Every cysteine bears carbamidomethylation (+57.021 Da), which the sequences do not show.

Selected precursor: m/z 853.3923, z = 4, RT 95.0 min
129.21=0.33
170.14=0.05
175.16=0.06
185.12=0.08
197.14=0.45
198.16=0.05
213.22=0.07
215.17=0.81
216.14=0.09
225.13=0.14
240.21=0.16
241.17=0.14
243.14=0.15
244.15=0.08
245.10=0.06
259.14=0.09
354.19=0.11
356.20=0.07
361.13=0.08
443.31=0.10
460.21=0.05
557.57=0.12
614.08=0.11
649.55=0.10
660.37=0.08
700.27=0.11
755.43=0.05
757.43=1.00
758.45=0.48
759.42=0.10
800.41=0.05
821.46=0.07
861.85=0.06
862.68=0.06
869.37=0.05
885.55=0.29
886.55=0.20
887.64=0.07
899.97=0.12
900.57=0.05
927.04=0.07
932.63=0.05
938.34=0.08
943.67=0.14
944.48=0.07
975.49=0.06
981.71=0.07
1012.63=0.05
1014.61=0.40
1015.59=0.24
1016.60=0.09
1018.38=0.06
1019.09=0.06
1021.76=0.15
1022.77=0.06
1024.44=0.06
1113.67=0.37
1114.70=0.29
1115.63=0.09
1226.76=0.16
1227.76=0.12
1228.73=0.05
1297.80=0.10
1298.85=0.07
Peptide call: EIEEDNS(+79.97)DNDKGVDENETAIVEKPSLVGER (prob. 98%)
Modifications: phosphorylation on S7
Molecular formula: C136H221N38O62P
Calculated mass: 3409.5046 Da
Backbone bonds with an ion: 15 of 29
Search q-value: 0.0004
Organism: Saccharomyces cerevisiae
Observed mass: 3409.540 Da
Residues the ladder does not order: E1-I2, E3-K11, G12-V13, D14-E15, N16-E17, S25-L26, G28-E29
Peak identities:
* 175.16 = y1
* 361.13 = y3
* 460.21 = y4
* 660.37 = y6
* 757.43 = y7
* 885.55 = y8
* 1014.61 = y9
* 1113.67 = y10
* 557.57 = y10^2
* 1226.76 = y11
* 614.08 = y11^2
* 1297.80 = y12
* 649.55 = y12^2
* 700.27 = y13^2
* 821.46 = y15^2
* 943.67 = y17^2
* 1021.76 = y19^2
* 243.14 = b2
* 1012.63 = y19-H2O^2
* 225.13 = b2-H2O
* 354.19 = b3-H2O
* 215.17 = a2
* 869.37 = a7
* 443.31 = y4-NH3 or y8^2
* 758.45 = y7 iso1
* 886.55 = y8 iso1
* 1015.59 = y9 iso1
* 1114.70 = y10 iso1
* 1227.76 = y11 iso1
* 1298.85 = y12 iso1

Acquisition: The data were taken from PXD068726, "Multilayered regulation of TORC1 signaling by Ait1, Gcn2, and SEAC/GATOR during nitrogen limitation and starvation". This sample is of Saccharomyces cerevisiae origin. enzyme=trypsin. Instrument used: Orbitrap Fusion Lumos. Fragment tolerance: 0.5 m/z.